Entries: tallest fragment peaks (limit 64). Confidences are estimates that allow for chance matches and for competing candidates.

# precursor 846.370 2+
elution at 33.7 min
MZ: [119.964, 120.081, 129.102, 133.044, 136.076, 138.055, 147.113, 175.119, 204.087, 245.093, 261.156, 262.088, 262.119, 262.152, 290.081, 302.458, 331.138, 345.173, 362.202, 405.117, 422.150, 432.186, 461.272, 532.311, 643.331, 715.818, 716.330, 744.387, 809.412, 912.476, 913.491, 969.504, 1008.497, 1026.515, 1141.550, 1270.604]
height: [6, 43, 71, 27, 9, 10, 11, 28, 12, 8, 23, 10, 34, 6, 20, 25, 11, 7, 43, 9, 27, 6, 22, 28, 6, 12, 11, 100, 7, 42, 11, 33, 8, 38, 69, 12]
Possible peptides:
  FNC[+57.0215]EN[+0.9840]GGPAPDAVTNK (very strong)
Matched intensity: 83% | Bonds covered: 12 of 15 | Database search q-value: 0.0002 | Precursor neutral mass: 1690.725 Da
Assigned peaks: {"120.081": "F immonium", "129.102": "y1-H2O", "133.044": "C(cam) immonium", "147.113": "y1", "245.093": "b2-NH3", "261.156": "y2", "262.088": "int C[+57.0215]E-CO", "262.119": "b2", "290.081": "int C[+57.0215]E", "345.173": "y3-NH3", "362.202": "y3", "405.117": "b3-NH3", "422.150": "b3", "461.272": "y4", "532.311": "y5", "715.818": "y14²⁺", "744.387": "y7", "912.476": "y9", "969.504": "y10", "1008.497": "y11-H2O", "1026.515": "y11", "1141.550": "y12", "1270.604": "y13"}

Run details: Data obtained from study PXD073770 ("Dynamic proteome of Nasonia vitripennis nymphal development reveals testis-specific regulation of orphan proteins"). Sample origin: Nasonia vitripennis. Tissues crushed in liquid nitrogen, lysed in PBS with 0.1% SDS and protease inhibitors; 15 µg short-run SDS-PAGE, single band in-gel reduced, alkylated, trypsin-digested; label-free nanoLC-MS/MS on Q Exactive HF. Peptides were generated by digestion with trypsin. Data were collected on Q Exactive HF.